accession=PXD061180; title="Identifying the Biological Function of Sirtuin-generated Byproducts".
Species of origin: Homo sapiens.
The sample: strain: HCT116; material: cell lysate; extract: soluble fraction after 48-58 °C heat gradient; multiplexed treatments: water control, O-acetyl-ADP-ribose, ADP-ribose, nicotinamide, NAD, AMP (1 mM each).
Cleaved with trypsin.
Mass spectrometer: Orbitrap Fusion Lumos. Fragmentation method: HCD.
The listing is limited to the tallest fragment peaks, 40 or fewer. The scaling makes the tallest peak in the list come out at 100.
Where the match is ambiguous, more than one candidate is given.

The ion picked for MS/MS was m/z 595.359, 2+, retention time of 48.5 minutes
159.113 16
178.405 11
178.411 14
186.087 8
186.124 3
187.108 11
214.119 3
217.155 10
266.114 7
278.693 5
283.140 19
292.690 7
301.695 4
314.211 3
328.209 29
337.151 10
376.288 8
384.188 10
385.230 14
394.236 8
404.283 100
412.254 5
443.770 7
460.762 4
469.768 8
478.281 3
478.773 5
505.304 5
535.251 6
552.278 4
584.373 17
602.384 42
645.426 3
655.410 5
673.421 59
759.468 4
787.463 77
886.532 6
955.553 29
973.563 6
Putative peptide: [+304.2071]-VPTANVSVV 99%
PTMs: a TMTpro tag on the N-terminus; Formula: C47[13C]7H93N11[15N]2O16; Calculated mass: 1188.7039 Da; Cleavages seen: 6 of 8; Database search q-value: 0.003; From protein: Glyceraldehyde-3-phosphate dehydrogenase (GAPDH, P04406); Taxon: Homo sapiens; Observed mass: 1188.703 Da; Peptide ends: one end was not made by the enzyme
Annotated peaks: VS-CO internal 159.113; AN internal 186.087; NV-CO internal 186.124; VS internal 187.108; NV internal 214.119; y2 217.155; a1 376.288; PTAN internal 384.188; b1 404.283; b3-H2O 584.373; b3 602.384; a4 645.426; b4-H2O 655.410; b4 673.421; a5 759.468; b5 787.463; b6 886.532; b7-H2O 955.553; b7 973.563